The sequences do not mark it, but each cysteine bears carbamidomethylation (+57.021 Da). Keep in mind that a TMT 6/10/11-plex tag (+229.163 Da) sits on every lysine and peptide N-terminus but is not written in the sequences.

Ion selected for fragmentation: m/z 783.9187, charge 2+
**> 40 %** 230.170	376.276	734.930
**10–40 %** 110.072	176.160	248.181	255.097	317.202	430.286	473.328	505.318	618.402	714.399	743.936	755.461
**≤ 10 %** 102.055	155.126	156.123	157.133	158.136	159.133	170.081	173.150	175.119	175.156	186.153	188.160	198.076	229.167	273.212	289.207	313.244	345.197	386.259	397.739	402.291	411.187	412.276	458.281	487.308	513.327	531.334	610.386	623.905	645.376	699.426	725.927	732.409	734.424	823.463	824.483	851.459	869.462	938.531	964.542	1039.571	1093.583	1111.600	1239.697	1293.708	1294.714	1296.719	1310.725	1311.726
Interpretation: SLTNS(ph)HLEK
Confidence: 0.99
PTMs: phosphorylation on S5
Calculated monoisotopic mass: 1565.8220 Da
Mass error: +0.5 ppm
From protein: Sodium-coupled neutral amino acid symporter 1 (SLC38A1, Q9H2H9)
Order taken from the database: none
Annotated peaks: 376.276 = y1 | 505.318 = y2 | 618.402 = y3 | 755.461 = y4 | 317.202 = b1 | 430.286 = b2 | 531.334 = b3 | 645.376 = b4 | 487.308 = y2-H2O | 824.483 = y5-H3PO4 | 938.531 = y6-H3PO4 | 1039.571 = y7-H3PO4 | 412.276 = b2-H2O | 513.327 = b3-H2O | 714.399 = b5-H3PO4 | 851.459 = b6-H3PO4 | 964.542 = b7-H3PO4 | 1093.583 = b8-H3PO4 | 289.207 = a1 | 402.291 = a2 | 734.930 = p-H3PO4^2+ | 102.055 = imm. E | 110.072 = imm. H | 230.170 = whole tag

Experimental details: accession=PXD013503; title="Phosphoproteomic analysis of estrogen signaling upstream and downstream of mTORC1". The sample analysed here came from Homo sapiens. The study examines how estrogen signaling in breast cancer cells acts upstream and downstream of mTORC1 by comparing phosphoproteomes of cells treated with estrogen alone or with estrogen plus the mTOR inhibitor rapamycin. The samples were TMT-labelled and pooled, and each run holds all conditions mixed. Sample details: strain: MCF-7; material: cells; mixed conditions: estrogen; estrogen plus rapamycin. Spectra from Q Exactive.